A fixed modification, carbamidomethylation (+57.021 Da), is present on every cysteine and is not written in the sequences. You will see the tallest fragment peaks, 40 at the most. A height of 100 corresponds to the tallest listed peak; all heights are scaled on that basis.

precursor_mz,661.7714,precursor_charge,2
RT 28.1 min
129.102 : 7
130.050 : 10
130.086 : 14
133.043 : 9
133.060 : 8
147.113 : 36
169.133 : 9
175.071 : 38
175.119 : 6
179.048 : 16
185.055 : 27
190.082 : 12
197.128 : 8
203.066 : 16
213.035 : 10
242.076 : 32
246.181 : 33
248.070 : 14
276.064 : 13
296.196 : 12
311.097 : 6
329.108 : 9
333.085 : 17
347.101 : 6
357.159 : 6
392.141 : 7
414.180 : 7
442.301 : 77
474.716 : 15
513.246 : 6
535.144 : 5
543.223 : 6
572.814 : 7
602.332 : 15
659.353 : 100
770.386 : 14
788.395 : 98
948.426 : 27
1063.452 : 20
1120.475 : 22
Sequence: DSGN(deam)CEGCPVVK, near certain, 99%
Modifications: deamidation on N4
Formula: C51H83N15O22S2
Error: +0.3 ppm
Explained intensity: 87%
Cleavages seen: 9 of 11
Neutral mass: 1321.528 Da
Residues whose order the peaks leave open: D1-S2, P9-V10
Matched peaks:
147.113 → y1
246.181 → y2
442.301 → y4
602.332 → y5
659.353 → y6
788.395 → y7
948.426 → y8
474.716 → y8(2+)
1063.452 → y9
1120.475 → y10
203.066 → b2
535.144 → b5
129.102 → y1-H2O
130.086 → y1-NH3
770.386 → y7-H2O
185.055 → b2-H2O
242.076 → b3-H2O
175.071 → a2
169.133 → internal-PV-CO
197.128 → internal-PV
248.070 → internal-N(deam)C-CO
276.064 → internal-N(deam)C
296.196 → internal-PVV
333.085 → internal-GN(deam)C
347.101 → internal-CEG
357.159 → internal-CPV
414.180 → internal-GCPV
133.043 → imm. C(cam)

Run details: The sample under study is from Stylophora pistillata. Recorded for this sample: material: skeleton (cleaned skeletal powder); treatment: BS3 cross-linking; extract: EDTA-insoluble skeletal organic matrix. Proteins were subjected to digestion with trypsin. Measured on Q Exactive HF.